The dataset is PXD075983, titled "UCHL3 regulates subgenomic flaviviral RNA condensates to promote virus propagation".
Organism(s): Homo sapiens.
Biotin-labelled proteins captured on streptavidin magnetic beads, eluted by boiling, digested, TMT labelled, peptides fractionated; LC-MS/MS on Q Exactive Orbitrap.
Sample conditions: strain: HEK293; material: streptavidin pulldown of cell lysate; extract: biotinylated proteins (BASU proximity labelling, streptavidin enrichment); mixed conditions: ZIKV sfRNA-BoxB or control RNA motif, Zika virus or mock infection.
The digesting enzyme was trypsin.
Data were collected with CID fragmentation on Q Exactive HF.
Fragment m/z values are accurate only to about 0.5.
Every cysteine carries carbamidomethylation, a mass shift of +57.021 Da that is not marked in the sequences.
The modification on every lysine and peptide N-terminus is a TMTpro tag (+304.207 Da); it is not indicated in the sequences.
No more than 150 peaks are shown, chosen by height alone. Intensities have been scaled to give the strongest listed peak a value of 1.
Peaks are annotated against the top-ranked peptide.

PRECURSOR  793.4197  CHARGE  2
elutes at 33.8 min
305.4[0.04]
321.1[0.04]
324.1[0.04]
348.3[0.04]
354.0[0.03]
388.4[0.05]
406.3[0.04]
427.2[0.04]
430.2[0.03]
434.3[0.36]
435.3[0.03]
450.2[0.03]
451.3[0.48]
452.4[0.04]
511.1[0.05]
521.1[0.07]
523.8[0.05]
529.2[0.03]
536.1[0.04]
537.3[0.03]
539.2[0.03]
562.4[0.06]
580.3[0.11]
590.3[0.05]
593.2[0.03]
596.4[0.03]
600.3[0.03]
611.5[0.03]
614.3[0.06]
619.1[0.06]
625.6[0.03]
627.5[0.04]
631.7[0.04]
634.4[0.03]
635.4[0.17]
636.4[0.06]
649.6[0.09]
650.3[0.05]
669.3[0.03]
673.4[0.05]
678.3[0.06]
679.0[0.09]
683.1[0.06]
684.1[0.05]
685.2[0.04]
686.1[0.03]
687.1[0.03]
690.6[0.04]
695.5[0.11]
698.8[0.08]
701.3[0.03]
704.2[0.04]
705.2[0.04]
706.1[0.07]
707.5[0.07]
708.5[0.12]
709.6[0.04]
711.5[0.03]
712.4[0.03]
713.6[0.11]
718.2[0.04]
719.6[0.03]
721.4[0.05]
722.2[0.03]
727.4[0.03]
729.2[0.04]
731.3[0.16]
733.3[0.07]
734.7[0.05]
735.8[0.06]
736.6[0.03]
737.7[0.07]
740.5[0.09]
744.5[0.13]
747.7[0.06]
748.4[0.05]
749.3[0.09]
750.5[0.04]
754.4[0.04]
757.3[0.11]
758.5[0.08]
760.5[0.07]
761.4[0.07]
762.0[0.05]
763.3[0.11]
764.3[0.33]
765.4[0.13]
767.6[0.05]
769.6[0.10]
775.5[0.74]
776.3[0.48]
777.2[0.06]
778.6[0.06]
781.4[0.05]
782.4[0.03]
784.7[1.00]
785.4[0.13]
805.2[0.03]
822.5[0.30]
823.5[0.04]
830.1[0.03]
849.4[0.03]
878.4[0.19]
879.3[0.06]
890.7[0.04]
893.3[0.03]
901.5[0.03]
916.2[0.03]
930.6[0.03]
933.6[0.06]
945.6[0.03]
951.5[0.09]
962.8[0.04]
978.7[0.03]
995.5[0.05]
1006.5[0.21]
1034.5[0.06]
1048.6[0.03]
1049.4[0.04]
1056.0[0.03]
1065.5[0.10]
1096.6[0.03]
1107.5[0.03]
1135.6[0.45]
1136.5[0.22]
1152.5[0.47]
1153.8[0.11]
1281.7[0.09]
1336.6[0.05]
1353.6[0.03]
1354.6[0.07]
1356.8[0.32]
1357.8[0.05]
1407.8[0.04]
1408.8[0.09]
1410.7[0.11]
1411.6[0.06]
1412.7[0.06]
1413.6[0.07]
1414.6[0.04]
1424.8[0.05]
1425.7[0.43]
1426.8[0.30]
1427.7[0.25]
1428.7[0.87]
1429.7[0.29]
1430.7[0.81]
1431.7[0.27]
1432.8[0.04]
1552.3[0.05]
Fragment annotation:
- y1, 451.3
- y2, 580.3
- y3, 708.5
- y4, 822.5
- y5, 951.5
- y6, 1065.5
- y7, 1152.5
- b1, 434.3
- b3, 635.4
- b4, 764.3
- b5, 878.4
- b6, 1006.5
- b7, 1135.6
- y2-H2O, 562.4
- a1, 406.3
- parent-H2O²⁺, 784.7
- parent-NH3²⁺, 785.4
- b1+i, 435.3
- y1+i, 452.4
- b3+i, 636.4
- y3+i, 709.6
- b4+i, 765.4
- y4+i, 823.5
- b5+i, 879.3
- b7+i, 1136.5
Putative IDs:
1) ESNENQEK (confidence 99%)
Mods: only the fixed ones
Formula: C53[13C]14H110N14[15N]4O25
Calculated mass: 1584.8241 Da
Precursor mass error: +0.5 ppm
Matched intensity: 33%
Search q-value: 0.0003
Precursor neutral mass: 1584.825 Da